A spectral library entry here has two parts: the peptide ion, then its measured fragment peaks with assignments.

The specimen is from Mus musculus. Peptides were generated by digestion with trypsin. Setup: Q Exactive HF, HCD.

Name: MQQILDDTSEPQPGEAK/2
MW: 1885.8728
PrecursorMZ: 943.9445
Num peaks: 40
129.102 8 y1-H2O+
136.076 4
138.055 8
147.113 5 y1+
149.074 16
175.119 5
196.145 5
197.129 7
214.155 14 int. QI-CO
218.150 14 y2+
226.119 12 int. PQ
239.115 4
240.099 5
242.149 13 int. QI
243.080 10 b2-NH3+
257.124 10 int. QQ
260.106 51 b2+
277.133 5
284.124 14 int. PGE
285.121 5
325.188 4
341.219 4
353.183 6
355.161 15 int. EPQ
355.235 5 int. QIL
370.210 5 int. QQI
371.138 9 b3-NH3+
373.175 7
388.165 61 b3+
404.216 6 y4+
473.256 6
483.254 9 y5-H2O+
501.266 100 y5+
509.236 5 int. PQPGE
612.301 4 y6-NH3+
726.377 51 y7+
1043.502 10 y10+
1158.540 5 y11+
1273.551 9 y12+
1386.639 12 b12+
Chance of being right: 99%

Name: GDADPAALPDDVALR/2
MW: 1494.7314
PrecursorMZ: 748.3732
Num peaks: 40
120.081 11
127.050 8
129.102 8
136.076 10
141.102 14 int. PA-CO
143.118 9 int. VA-CO
169.097 24 int. PA
171.113 21 int. VA
173.056 10 b2+
175.119 17 y1+
185.165 8
187.071 7 int. DA
199.108 19
225.159 9
240.134 52 int. PAA
244.092 12 b3+
251.106 8
270.181 44
284.124 6 int. ADP
325.223 20
330.147 6
348.158 49
353.218 14 int. PAAL
355.161 9 int. ADPA
359.120 10 b4+
458.308 19 y4+
479.198 9
569.320 5 y11++
573.336 14 y5+
598.245 10 b7+
711.330 7 b8+
785.414 100 y7+
786.406 30
787.495 12
788.485 5
898.497 26 y8+
900.573 9
969.535 24 y9+
1040.573 12 y10+
1137.626 29 y11+
Chance of being right: 99%